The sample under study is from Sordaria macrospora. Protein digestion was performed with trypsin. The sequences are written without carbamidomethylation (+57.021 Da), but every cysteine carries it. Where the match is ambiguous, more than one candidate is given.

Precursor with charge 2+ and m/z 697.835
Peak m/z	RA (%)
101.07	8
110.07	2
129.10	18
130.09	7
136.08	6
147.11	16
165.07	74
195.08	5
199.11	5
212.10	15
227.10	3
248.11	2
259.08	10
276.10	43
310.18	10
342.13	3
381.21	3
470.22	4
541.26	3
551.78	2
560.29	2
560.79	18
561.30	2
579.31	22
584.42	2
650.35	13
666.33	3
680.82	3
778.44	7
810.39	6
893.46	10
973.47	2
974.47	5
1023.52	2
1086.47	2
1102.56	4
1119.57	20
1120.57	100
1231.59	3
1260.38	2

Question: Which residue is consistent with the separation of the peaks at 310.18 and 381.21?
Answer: Taking the difference yields 71.03, in agreement with alanine (A), residue mass 71.04.

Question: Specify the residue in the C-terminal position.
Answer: Residue: lysine (K).

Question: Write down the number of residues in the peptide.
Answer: It has 12 residues.

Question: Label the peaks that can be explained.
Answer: b2 (276.10), y5 (579.31), y10 (1119.57), y1-H2O (129.10), y1 (147.11), b2-CH4SO (212.10), y6 (650.35), b2-NH3 (259.08), y8 (893.46), y2 (310.18), Q immonium (101.07), y7 (778.44), y1-NH3 (130.09), Y immonium (136.08), internal PEDK (470.22), internal PEDKA (541.26), internal PED (342.13), y3 (381.21), a2 (248.11), y10++ (560.29), y5-H2O (561.30), y10-NH3++ (551.78)

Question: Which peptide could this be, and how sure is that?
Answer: M[Oxidation]QPEDKAPTAYK, 99%

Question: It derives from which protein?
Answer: Glutathione reductase (SMACR_04094, A0A8S8ZM05), residues 434 to 445.